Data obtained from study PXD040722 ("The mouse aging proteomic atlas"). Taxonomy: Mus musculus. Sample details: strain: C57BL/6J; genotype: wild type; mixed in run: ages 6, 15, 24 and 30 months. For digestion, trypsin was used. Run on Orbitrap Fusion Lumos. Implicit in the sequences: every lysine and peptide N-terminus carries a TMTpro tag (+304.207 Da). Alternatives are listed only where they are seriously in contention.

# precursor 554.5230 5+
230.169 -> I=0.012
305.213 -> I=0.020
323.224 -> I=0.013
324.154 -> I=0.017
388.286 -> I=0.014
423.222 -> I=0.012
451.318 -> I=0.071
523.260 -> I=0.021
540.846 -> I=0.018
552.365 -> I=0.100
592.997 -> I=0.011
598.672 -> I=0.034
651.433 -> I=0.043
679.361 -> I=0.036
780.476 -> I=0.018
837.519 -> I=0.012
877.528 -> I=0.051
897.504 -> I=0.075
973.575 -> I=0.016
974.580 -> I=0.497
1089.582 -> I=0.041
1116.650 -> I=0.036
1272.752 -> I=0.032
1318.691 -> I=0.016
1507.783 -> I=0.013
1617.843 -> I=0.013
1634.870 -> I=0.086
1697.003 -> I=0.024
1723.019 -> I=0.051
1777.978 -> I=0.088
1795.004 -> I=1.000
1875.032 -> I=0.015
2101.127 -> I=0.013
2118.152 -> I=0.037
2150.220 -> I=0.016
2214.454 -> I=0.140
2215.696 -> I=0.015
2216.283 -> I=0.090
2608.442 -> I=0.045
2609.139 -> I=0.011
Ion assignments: 305.21 (cleaved tag), 324.15 (internal PPE), 423.22 (internal PPEV), 451.32 (y1), 523.26 (internal PGRPD), 552.37 (y2), 651.43 (y3), 780.48 (y4), 877.53 (y5), 974.58 (y6), 1116.65 (b4), 1272.75 (b5), 1777.98 (b10-NH3), 1795.00 (b10), 1875.03 (b11-NH3), 2101.13 (b13-NH3), 2118.15 (b13)
Sequence: TKYDRPGRPDPPEVTK
Reliability: 0.99
Modified residues: only the fixed ones; Molecular formula: C105[13C]21H205N27[15N]6O35; Monoisotopic mass: 2767.5802 Da; Error: -0.6 ppm; Intensity explained: 72%; Bonds covered: 8 of 15; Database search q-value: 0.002; Protein: Titin (Ttn, A2ASS6); Residues: 20180-20195; Taxon: Mus musculus; Measured neutral mass: 2767.579 Da